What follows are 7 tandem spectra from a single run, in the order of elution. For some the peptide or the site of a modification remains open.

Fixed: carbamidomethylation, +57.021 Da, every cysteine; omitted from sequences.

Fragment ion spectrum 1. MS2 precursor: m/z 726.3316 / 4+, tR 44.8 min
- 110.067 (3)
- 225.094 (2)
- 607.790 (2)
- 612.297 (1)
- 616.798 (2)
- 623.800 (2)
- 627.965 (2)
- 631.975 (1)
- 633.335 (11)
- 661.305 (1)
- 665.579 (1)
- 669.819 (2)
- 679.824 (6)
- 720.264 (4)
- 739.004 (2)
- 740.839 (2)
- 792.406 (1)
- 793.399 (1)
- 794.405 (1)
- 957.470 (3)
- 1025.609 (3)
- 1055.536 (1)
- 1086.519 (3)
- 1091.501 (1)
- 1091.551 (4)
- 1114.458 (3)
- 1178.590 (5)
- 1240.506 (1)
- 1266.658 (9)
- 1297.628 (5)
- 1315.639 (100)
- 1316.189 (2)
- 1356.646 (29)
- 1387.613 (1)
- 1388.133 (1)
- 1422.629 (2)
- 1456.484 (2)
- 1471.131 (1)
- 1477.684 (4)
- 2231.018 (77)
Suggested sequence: AGDQELHICACGLSGNKPYCDGSHKK
How sure: tentative, 60%
Not ruled out: none
Fragment annotation: 1091.501 y9, 1477.684 y13, 1387.613 y24++, 1315.639 y11-H2O

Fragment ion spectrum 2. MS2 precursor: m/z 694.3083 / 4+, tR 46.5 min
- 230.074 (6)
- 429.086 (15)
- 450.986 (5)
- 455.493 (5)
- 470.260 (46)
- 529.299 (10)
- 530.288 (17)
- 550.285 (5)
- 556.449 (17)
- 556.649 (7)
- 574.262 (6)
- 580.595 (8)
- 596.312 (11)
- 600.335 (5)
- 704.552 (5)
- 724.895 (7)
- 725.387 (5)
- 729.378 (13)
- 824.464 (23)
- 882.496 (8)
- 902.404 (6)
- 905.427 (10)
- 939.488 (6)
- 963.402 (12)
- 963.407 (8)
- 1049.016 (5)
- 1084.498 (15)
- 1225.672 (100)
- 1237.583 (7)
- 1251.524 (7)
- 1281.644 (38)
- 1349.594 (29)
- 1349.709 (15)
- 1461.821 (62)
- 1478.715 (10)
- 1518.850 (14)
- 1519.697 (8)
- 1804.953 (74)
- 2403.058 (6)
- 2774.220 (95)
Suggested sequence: AGDQELHICACGLSGNKPYCDGSHK
How sure: tentative, 60%
Not ruled out: none
Fragment annotation: 963.402 y8, 1349.594 y12, 1519.697 y14, 2403.058 y21, 2774.220 p

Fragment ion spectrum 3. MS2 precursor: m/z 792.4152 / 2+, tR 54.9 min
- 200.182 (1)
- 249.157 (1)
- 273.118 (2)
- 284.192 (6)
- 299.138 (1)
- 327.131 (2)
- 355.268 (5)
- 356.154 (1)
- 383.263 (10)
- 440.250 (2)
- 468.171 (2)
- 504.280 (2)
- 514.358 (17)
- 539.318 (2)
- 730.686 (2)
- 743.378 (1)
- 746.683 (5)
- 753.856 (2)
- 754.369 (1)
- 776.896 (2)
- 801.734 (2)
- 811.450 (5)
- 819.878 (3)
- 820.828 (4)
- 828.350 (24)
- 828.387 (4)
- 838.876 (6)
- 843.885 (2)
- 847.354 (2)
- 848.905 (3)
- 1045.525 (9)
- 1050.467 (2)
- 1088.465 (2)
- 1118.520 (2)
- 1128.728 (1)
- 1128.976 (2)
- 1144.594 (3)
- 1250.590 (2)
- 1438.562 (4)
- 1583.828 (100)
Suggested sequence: VSGPVVVAEDIENQK
How sure: tentative, 60%
Not ruled out: none
Fragment annotation: 1045.525 y9, 1144.594 y10, 440.250 b5, 539.318 b6, 1583.828 p

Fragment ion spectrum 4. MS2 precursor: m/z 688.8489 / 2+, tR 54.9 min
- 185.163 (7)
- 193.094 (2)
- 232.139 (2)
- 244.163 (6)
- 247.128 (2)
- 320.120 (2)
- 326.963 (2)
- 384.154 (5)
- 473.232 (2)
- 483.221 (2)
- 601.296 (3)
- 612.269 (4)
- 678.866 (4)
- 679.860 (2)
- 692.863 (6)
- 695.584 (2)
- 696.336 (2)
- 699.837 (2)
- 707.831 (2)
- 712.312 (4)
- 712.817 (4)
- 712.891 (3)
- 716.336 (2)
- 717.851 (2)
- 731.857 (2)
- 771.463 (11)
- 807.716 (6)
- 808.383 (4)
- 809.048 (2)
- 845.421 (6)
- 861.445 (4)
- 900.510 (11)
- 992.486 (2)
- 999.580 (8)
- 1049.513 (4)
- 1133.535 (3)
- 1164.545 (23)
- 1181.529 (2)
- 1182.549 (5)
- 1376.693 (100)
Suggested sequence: VIDGFMIQGGDPK
How sure: confident, 99%
Not ruled out: none
Mods: none
Precursor mass error: +1.9 ppm
Share of listed intensity explained: 58%
Backbone bonds with an ion: 7 of 12
Order taken from the database: V1-I2, M6-I7, G9-D11, P12-K13
Fragment annotation: 244.163 y2, 473.232 y5, 601.296 y6, 845.421 y8, 992.486 y9, 1049.513 y10, 1164.545 y11, 1133.535 b11, 185.163 a2, 1376.693 p

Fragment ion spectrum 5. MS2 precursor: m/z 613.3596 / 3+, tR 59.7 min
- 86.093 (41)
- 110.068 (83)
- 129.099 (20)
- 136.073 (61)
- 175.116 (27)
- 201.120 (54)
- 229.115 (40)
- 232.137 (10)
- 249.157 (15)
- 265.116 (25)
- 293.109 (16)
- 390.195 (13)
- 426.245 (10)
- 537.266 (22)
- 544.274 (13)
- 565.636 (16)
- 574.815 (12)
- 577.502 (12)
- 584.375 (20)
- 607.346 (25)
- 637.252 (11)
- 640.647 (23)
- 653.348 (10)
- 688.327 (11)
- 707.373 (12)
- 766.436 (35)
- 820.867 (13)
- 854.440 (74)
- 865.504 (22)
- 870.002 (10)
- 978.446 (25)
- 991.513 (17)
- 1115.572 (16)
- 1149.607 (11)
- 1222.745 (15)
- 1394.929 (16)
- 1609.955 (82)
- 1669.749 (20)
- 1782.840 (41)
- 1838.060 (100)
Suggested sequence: VETTGKPLSVELGPGLLK
How sure: tentative, 60%
Not ruled out: none
Fragment annotation: 584.375 y6, 1222.745 y12, 1609.955 y16, 870.002 y17++, 229.115 b2, 201.120 a2, 607.346 p-H2O+++, 1838.060 p

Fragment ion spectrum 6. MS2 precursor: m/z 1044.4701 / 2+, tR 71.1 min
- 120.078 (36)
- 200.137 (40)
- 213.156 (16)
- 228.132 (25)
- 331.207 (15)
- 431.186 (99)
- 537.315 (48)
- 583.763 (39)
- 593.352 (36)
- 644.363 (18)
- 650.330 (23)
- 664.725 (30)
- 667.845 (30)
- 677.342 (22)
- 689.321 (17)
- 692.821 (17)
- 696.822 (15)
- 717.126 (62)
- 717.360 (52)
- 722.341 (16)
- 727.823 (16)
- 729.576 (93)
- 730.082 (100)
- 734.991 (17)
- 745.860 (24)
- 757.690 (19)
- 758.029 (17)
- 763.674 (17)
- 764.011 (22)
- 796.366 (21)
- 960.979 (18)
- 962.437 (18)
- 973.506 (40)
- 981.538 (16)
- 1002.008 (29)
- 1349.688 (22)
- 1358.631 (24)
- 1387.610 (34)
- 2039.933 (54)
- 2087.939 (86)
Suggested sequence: NAYGGTEMIENIFNETER
How sure: tentative, 60%
Not ruled out: none
Fragment annotation: 689.321 y11-H2O++, 2087.939 p

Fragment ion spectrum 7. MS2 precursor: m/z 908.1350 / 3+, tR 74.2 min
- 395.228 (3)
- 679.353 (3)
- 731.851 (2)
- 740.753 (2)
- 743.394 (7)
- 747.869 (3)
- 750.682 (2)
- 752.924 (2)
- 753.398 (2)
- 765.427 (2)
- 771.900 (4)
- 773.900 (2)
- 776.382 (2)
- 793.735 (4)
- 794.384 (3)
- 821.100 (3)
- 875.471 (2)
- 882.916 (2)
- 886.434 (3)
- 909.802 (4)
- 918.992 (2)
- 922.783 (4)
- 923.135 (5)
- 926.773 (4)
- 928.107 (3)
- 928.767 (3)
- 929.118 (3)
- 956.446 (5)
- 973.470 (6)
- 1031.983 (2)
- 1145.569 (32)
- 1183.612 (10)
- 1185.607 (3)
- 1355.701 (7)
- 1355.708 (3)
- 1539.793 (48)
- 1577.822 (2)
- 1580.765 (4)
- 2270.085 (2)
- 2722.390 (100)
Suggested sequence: VLNAEDIMSPIPSPLPEDLDVASATK
How sure: tentative, 60%
Not ruled out: none
Fragment annotation: 1145.569 y11, 1355.708 y13, 1539.793 y15, 875.471 y17++, 918.992 y18++, 886.434 b8, 973.470 b9, 1183.612 b11, 1577.822 b15, 956.446 b9-NH3, 2722.390 p, 395.228 SPIP internal

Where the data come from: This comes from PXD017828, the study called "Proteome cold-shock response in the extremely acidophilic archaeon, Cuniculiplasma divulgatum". Taxonomy: Cuniculiplasma divulgatum. Cells bead-beaten in ammonium bicarbonate with protease inhibitors; RapiGest denaturation, DTT/iodoacetamide, overnight trypsin digestion; glycophosphorylase B standard spiked; nanoACQUITY UPLC with SYNAPT G2-Si label-free quantification. Sample details: strain: S5 (JCM 30642T); material: cells; medium: modified DSMZ medium 88. Proteolysis: trypsin.